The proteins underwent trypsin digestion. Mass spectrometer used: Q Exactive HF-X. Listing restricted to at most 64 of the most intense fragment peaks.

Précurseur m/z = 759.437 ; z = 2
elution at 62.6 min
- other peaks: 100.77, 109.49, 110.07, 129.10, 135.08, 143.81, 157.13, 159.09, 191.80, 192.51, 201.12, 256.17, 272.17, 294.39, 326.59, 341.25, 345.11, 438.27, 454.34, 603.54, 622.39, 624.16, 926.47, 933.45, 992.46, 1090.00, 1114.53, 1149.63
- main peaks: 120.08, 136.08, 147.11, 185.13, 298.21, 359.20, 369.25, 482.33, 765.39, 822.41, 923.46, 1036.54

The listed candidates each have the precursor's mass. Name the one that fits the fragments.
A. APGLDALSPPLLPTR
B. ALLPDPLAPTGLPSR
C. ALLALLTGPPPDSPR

(C)
Matching b and y ions: 0 for A, 3 for B and 11 for C.

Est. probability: 0.99
Peak identities: {"157.13": "a2", "185.13": "b2", "272.17": "y2", "298.21": "b3", "341.25": "a4", "359.20": "y3", "369.25": "b4", "454.34": "a5", "482.33": "b5", "765.39": "y7", "822.41": "y8", "923.46": "y9", "1036.54": "y10", "1149.63": "y11"}